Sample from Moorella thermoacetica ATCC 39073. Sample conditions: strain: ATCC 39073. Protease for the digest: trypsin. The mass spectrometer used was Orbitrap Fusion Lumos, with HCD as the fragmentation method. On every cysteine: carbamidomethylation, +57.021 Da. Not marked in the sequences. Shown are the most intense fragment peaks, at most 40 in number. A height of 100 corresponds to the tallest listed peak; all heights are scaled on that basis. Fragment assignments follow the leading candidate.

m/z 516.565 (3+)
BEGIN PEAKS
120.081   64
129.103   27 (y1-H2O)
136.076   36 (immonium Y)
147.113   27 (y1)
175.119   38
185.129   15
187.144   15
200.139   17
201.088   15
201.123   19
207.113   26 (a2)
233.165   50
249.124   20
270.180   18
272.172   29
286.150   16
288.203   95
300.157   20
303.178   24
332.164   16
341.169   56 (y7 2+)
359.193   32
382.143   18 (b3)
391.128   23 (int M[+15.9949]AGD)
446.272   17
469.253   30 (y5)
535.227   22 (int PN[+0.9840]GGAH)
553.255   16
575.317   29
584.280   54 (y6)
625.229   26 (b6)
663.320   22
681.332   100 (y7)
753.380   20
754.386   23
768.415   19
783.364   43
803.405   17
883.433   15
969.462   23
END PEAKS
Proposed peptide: AYM[+15.9949]AGDIEPN[+0.9840]GGAHK, probability 90%
Mods: oxidation on M3 and deamidation on N10
Formula: C65H98N18O24S
Monoisotopic mass: 1546.6722 Da
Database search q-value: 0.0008
Order not shown by the fragments: A1-M3, A4-D6, I7-E8, G11-H14